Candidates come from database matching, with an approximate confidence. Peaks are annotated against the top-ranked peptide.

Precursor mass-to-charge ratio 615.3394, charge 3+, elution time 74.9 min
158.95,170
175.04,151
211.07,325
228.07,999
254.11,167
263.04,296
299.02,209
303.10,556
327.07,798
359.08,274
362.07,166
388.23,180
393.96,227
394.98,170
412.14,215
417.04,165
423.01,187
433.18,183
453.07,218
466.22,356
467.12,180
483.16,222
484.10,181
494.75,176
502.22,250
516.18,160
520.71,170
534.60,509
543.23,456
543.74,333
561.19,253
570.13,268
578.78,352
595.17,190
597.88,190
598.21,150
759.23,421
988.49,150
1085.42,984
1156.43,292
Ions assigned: 175.04 is y1 | 228.07 is b2 | 299.02 is a3 | 303.10 is y2 | 327.07 is b3 | 466.22 is y9^2 | 494.75 is y10^2 | 543.23 is y11^2 | 561.19 is a5 | 570.13 is y12-NH3^2 or y12-H2O^2 | 578.78 is y12^2 | 759.23 is b7 or y15^2 | 988.49 is y10 | 1085.42 is y11 | 1156.43 is y12
Proposed peptide: VQVVYVAPGNGGTALDKR
Reliability: strong
Also possible: n/a
Mods: none
Matched intensity: 54%
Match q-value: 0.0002
Residues whose order the peaks leave open: V1-Q2, V4-V6, N10-D16

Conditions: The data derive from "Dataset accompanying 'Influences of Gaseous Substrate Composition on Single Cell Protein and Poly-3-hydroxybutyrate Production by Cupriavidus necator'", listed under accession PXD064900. Organism(s): Cupriavidus necator H16. Conditions of this sample: strain: H16 (ATCC 17699); material: cell pellet; medium: defined minimal medium DSM 55 modified. Protein cleavage by trypsin. Spectrometer: Orbitrap Fusion Lumos. Fragment masses are of low resolution, good to about 0.5 m/z.